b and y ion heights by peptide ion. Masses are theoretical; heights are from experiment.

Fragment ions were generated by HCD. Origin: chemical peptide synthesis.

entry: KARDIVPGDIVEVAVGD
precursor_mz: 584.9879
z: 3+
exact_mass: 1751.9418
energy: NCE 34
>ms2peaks
ion 134.045: 39 y1
ion 191.066: 59 y2
ion 200.139: 1 b2
ion 236.137: 1 b4(2+)
ion 290.135: 14 y3
ion 292.679: 1 b5(2+)
ion 342.214: 3 b6(2+)
ion 361.172: 1 y4
ion 390.740: 1 b7(2+)
ion 419.251: 1 b8(2+)
ion 460.240: 1 y5
ion 471.267: 2 b4
ion 476.764: 18 b9(2+)
ion 533.306: 39 b10(2+)
ion 582.840: 37 b11(2+)
ion 584.352: 4 b5
ion 647.362: 100 b12(2+)
ion 683.420: 28 b6
ion 696.896: 36 b13(2+)
ion 732.414: 24 b14(2+)
ion 780.473: 1 b7
ion 781.949: 2 b15(2+)
ion 952.521: 4 b9
ion 1065.605: 4 b10
ion 1164.674: 2 b11
ion 1293.716: 2 b12
$$$$

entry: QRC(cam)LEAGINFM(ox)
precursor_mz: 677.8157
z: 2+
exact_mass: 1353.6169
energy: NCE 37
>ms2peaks
ion 166.053: 100 y1
ion 285.167: 8 b2
ion 313.122: 51 y2
ion 408.195: 3 b7(2+)
ion 445.198: 5 b3
ion 558.282: 6 b4
ion 687.324: 34 b5
ion 758.361: 17 b6
ion 815.383: 65 b7
ion 928.467: 21 b8
ion 1042.510: 38 b9
ion 1189.578: 3 b10
$$$$

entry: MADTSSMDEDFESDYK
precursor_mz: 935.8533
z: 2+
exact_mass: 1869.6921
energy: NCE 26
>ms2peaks
ion 147.113: 10 y1
ion 203.085: 32 b2
ion 310.176: 42 y2
ion 318.112: 72 b3
ion 419.159: 38 b4
ion 512.235: 44 y4
ion 641.278: 12 y5
ion 788.346: 17 y6
ion 903.373: 19 y7
ion 1032.416: 44 y8
ion 1147.443: 100 y9
ion 1278.483: 34 y10
ion 1365.515: 76 y11
ion 1452.547: 45 y12
$$$$